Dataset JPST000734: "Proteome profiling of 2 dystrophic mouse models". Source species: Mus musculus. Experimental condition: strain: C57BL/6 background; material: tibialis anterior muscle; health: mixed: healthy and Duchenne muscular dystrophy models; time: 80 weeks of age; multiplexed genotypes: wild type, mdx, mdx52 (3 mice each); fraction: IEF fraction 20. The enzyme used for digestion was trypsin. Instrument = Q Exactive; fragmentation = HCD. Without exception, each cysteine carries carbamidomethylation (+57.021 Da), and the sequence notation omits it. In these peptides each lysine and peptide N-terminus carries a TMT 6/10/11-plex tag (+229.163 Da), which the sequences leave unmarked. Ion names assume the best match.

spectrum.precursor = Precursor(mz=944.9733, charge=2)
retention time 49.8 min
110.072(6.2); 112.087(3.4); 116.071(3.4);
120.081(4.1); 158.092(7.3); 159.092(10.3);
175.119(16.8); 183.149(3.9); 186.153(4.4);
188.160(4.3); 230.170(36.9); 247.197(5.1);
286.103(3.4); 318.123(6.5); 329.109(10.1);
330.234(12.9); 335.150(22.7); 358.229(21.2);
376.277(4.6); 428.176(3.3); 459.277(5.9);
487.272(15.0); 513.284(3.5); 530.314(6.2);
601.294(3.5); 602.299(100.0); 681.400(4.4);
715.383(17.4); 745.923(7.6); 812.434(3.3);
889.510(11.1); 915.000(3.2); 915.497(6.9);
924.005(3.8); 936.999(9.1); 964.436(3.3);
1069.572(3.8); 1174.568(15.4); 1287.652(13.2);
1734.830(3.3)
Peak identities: 175.119 (y1 +R), 335.150 (y2 +C), 964.436 (y8), 1174.568 (y10 +PI), 1287.652 (y11 +I), 358.229 (b1 +Q), 487.272 (b2 +E), 602.299 (b3 +D), 715.383 (b4 +I), 812.434 (b5 +P), 1069.572 (b8 +ISG), 158.092 (y1-17), 318.123 (y2-17), 330.234 (a1), 459.277 (a2), 112.087 (imm R-17), 159.092 (imm W), 230.170 (intact tag)
Sequence: QEDIPISGWAVECR - high, 99%
Formula: C79[13C]4H130N21[15N]O26S | Theoretical neutral mass: 1887.9352 Da | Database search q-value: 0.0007 | Protein match: Propionyl-CoA carboxylase alpha chain, mitochondrial (Pcca, Q91ZA3) | Residues: 382-395 | Residues the ladder does not order: S7-G8, W9-E12